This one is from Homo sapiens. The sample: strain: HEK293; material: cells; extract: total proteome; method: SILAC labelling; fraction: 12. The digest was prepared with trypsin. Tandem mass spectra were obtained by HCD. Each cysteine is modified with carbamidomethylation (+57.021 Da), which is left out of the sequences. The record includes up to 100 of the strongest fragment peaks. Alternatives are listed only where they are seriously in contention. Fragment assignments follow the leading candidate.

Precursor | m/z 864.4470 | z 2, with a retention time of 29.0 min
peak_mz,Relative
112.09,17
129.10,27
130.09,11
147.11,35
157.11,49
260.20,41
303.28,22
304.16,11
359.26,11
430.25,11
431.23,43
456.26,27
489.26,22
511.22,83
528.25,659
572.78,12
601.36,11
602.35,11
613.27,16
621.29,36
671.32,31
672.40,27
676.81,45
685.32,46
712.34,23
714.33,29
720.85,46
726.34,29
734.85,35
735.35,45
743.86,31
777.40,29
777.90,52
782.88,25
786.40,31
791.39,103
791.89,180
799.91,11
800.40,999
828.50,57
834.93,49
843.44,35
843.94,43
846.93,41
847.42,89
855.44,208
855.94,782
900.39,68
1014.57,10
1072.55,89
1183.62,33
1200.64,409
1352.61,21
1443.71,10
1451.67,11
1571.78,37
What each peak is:
  147.11 y(1)
  260.20 y(2)
  359.26 y(3)
  601.36 y(5)
  672.40 y(6)
  828.50 y(7)
  1200.64 y(10)
  1571.78 y(15)
  786.40 y(15)(2+)
  528.25 b(6)
  714.33 b(7)
  900.39 b(9)
  621.29 b(12)(2+)
  685.32 b(13)(2+)
  734.85 b(14)(2+)
  791.39 b(15)(2+)
  129.10 y(1)-18
  130.09 y(1)-17
  1183.62 y(10)-17
  777.40 y(15)-18(2+)
  511.22 b(6)-17
  1352.61 b(13)-17
  676.81 b(13)-17(2+)
  1451.67 b(14)-17
  726.34 b(14)-17(2+)
  782.88 b(15)-17(2+)
  855.44 p-18(2+)
  855.94 p-17(2+)
  112.09 imm(R-17)
  735.35 b(14)(2+) M+1
  777.90 y(15)-18(2+) M+1
  791.89 b(15)(2+) M+1
Match: RGAAGDWGERANQVLK
Posterior probability: 0.99
Not ruled out: none
Elemental formula: C73H118N26O23
Precursor mass error: -4.0 ppm
Protein's organism: Homo sapiens
Measured neutral mass: 1726.879 Da